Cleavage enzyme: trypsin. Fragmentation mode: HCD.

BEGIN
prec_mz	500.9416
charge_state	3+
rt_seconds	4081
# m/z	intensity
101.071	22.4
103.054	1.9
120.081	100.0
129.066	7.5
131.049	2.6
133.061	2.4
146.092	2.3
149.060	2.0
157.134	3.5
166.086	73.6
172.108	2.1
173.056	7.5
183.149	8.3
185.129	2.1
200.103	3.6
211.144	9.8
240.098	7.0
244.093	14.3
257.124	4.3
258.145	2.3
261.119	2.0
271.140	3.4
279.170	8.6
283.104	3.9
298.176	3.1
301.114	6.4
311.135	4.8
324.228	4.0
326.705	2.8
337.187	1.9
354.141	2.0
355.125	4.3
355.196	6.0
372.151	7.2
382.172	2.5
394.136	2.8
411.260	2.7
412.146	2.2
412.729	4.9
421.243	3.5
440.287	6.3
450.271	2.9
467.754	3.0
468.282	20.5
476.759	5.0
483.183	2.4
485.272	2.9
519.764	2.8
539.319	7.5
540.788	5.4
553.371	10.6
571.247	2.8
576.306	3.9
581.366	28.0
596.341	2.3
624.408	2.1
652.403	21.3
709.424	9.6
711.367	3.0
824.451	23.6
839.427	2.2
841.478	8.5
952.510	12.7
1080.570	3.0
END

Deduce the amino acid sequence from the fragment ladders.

The uncharged mass of the precursor at m/z 500.9416 (3+) is 1499.803 Da.

In the y series, reading runs from the C-terminus and begins at water plus a proton (19.018):
y1 166.086: +147.068 = F
y2 279.170: +113.084 = L/I
y4 421.243: +142.073 = maybe A + A
MH+ exceeds the last y ion by 1079.57, corresponding to a gap, left open

b-ion ladder, read starting at the N-terminus, from a single proton (1.007):
b2 211.144: +210.137 = a gap, perhaps L/I + P
b3 324.228: +113.084 = L/I
b4 411.260: +87.032 = S
b5 468.282: +57.022 = G
b6 581.366: +113.084 = L/I
b7 652.403: +71.037 = A
b8 709.424: +57.021 = G
b9 824.451: +115.027 = D
b10 952.510: +128.059 = Q
b11 1080.570: +128.060 = Q

That gives <gap 210.137>LSGLAGDQQ<gap 142.073>LF; these steps do not settle the rest. Read L as L or I.

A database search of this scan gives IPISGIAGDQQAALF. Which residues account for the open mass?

210.137: IP, 210.137 by calculation
142.073: AA, 142.074 by calculation
The peptide's calculated mass is 1499.798 Da.

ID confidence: confident
Fragment assignments: 166.086 y(1)+ | 279.170 y(2)+ | 421.243 y(4)+ | 211.144 b(2)+ | 324.228 b(3)+ | 411.260 b(4)+ | 468.282 b(5)+ | 581.366 b(6)+ | 652.403 b(7)+ | 709.424 b(8)+ | 824.451 b(9)+ | 952.510 b(10)+ | 1080.570 b(11)+ | 450.271 b(5)-H2O+ | 183.149 a(2)+ | 440.287 a(5)+ | 553.371 a(6)+ | 624.408 a(7)+ | 129.066 internal-AG | 157.134 internal-IA-CO | 172.108 internal-QA-CO | 173.056 internal-GD | 185.129 internal-IA | 200.103 internal-QA | 244.093 internal-DQ | 257.124 internal-QQ | 258.145 internal-ISG | 271.140 internal-QAA | 298.176 internal-PIS | 301.114 internal-GDQ | 355.196 internal-PISG | 372.151 internal-DQQ | 539.319 internal-PISGIA | 101.071 immonium Q | 120.081 immonium F